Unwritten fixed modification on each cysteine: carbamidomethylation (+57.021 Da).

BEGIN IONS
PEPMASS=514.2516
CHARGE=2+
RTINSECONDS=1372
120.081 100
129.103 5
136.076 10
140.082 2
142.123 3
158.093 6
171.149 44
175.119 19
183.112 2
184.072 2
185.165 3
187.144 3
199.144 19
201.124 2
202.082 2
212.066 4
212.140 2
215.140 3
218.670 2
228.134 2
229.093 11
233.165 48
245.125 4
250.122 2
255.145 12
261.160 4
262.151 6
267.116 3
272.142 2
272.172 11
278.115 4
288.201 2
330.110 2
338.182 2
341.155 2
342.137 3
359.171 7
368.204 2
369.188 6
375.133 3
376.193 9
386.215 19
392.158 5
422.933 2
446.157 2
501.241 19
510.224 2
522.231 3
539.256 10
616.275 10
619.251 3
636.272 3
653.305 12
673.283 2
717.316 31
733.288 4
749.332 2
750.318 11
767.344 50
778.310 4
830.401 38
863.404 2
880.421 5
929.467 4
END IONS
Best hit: FINNYNSR (0.99)
Backbone bonds with an ion: 7 of 7
Protein's organism: Proteus mirabilis
Observed mass: 1026.489 Da
Interpreted peaks:
120.081 → Imm-F
136.076 → Imm-Y
158.093 → y1-NH3
175.119 → y1
184.072 → NS-H2O internal
202.082 → NS internal
228.134 → IN internal
229.093 → NN internal
233.165 → a2
245.125 → y2-NH3
261.160 → b2
262.151 → y2
278.115 → NY internal
359.171 → y3-NH3
376.193 → y3
392.158 → NNY internal
522.231 → y4-NH3
539.256 → y4
636.272 → y5-NH3
653.305 → y5
749.332 → b6-NH3
750.318 → y6-NH3
767.344 → y6
863.404 → y7-NH3
880.421 → y7
Apparently also in the isolation window: VVITDDNPR (2+, m/z 514.77): b2 199.144, y2 272.172, y3 386.215, y4 501.241, y6 717.316, y7 830.401, y8 929.467

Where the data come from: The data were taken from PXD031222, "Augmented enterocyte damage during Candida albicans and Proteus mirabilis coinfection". Species listed for the study: Candida albicans and Proteus mirabilis HI4320. Conditions of this sample: strain: HI4320; medium: KBM cell culture medium; treatment: none (unconditioned medium); time: 5 h. Protein cleavage by trypsin. Instrument used: Q Exactive HF.